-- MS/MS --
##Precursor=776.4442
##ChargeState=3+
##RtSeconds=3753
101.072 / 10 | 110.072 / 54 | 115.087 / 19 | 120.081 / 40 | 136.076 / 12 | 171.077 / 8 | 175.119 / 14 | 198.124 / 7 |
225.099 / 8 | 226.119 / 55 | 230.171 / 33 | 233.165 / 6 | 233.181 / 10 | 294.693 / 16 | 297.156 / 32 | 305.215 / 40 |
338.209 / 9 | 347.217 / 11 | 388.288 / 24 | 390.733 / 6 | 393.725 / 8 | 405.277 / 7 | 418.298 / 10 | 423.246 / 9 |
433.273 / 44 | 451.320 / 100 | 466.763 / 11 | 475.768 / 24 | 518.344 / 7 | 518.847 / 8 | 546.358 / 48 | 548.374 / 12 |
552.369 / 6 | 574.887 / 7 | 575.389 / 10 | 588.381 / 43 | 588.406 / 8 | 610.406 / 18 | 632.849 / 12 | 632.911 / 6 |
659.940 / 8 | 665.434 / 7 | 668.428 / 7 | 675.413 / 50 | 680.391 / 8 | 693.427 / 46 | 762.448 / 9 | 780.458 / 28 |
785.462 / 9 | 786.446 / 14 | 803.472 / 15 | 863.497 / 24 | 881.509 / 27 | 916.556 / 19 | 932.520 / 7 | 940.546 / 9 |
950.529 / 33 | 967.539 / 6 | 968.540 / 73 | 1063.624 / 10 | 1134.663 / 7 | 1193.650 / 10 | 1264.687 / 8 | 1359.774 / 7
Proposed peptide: [+304.2071]-QLFSTSPQAFLQSHK[+304.2071], very high
PTMs: a TMTpro tag on the N-terminus and a TMTpro tag on K15 | Chemical formula: C94[13C]14H169N23[15N]4O29 | Precursor mass error: +7.6 ppm | Matched intensity: 75% | Bonds covered: 13 of 14 | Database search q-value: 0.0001 | Protein match: Zinc finger CCHC domain-containing protein 2 (Zcchc2, Q69ZB8) | Protein positions: 432-446 | Neutral mass: 2326.311 Da
Ion assignments: 451.320: y1 | 588.381: y2 | 294.693: y2²⁺ | 675.413: y3 | 338.209: y3²⁺ | 803.472: y4 | 916.556: y5 | 1063.624: y6 | 1134.663: y7 | 1359.774: y9 | 680.391: y9²⁺ | 433.273: b1 | 546.358: b2 | 693.427: b3 | 780.458: b4 | 881.509: b5 | 968.540: b6 | 1193.650: b8 | 1264.687: b9 | 785.462: y4-H2O | 786.446: y4-NH3 | 393.725: y4-NH3²⁺ | 762.448: b4-H2O | 863.497: b5-H2O | 950.529: b6-H2O | 405.277: a1 | 665.434: a3 | 940.546: a6 | 198.124: internal PQ-CO | 225.099: internal SH | 226.119: internal PQ | 297.156: internal PQA | 101.072: Q immonium | 110.072: H immonium | 120.081: F immonium | 305.215: whole tag

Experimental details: The biological source of the sample is Mus musculus. The study examines how protein solubility changes in mouse liver with age, profiling soluble and insoluble (insolubilome) protein fractions. Liver tissue fractions from mice of different ages were TMT 18-plex labelled, pooled and fractionated, so each run holds all conditions. Conditions of this sample: run type: fraction series; material: liver; fraction: 15. Proteolytic enzyme: trypsin. Precursors were fragmented using HCD; instrument: Orbitrap Exploris 480.